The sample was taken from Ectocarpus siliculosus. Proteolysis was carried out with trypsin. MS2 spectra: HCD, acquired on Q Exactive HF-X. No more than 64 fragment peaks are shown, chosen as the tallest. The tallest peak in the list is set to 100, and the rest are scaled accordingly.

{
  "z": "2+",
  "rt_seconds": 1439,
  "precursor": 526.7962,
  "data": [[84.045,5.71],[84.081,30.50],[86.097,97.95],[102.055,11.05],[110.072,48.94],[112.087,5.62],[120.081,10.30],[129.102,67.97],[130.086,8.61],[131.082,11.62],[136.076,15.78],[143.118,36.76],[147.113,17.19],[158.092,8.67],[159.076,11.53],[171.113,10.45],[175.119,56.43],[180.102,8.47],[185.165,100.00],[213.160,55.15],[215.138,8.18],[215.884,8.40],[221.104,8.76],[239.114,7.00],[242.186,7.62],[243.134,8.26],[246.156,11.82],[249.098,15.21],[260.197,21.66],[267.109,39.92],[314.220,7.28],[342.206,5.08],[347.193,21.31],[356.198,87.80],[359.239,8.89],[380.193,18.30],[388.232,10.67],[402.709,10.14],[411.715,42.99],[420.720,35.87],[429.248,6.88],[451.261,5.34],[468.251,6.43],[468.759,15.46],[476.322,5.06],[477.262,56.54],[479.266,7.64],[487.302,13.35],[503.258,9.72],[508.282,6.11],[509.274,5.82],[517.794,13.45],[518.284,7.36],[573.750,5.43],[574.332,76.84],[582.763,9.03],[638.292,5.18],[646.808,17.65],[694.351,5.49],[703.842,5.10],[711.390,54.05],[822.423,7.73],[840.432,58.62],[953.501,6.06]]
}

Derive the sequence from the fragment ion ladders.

The precursor appears at m/z 526.7962 with charge 2+; its neutral mass is 1051.578 Da.

We read the y series from the C-terminus, starting from water plus a proton (19.018):
y1 175.119: +156.101 = R
y2 246.156: +71.037 = A
y3 359.239: +113.083 = L/I
y4 487.302: +128.063 = Q
y5 574.332: +87.030 = S
y6 711.390: +137.058 = H
y7 840.432: +129.042 = E
How far from the last y ion to MH+? 212.15 = a gap consistent with L/I + V

b ladder, starting at 1.007 for a proton, read from the N-terminus:
b2 213.160: +212.153 = a gap consistent with L/I + V
b3 342.206: +129.046 = E
b4 479.266: +137.060 = H
b6 694.351: +215.085 = a gap consistent with N + T, or Q + S
From the final b ion to the full peptide (MH+, water subtracted): 340.22 = residues not identified by this step

The steps fix [gap 212.153]EHSQLAR, where a mass stands for residues that they leave open. Mass does not tell L from I, so L stands for either.

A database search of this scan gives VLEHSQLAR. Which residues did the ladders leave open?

VL accounts for the 212.153 gap (calc. 212.152).
Calculated mass 1051.577 Da; observed 1051.578 Da.

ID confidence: secure
Peak identities: 84.045 = imm(E-H2O), 86.097 = imm(L/I), 102.055 = imm(E), 110.072 = imm(H), 112.087 = imm(R-NH3), 158.092 = y1-NH3, 175.119 = y1, 185.165 = a2, 213.160 = b2, 215.138 = LE-CO internal, 239.114 = EH-CO internal, 243.134 = LE internal, 246.156 = y2, 249.098 = EH-H2O internal, 267.109 = EH internal, 342.206 = b3, 347.193 = y6-H2O(2+), 356.198 = y6(2+), 359.239 = y3, 380.193 = LEH internal, 411.715 = y7-H2O(2+), 420.720 = y7(2+), 468.251 = y8-H2O(2+), 477.262 = y8(2+), 479.266 = b4, 487.302 = y4, 517.794 = precursor-H2O(2+), 518.284 = precursor-NH3(2+), 574.332 = y5, 694.351 = b6, 711.390 = y6, 822.423 = y7-H2O, 840.432 = y7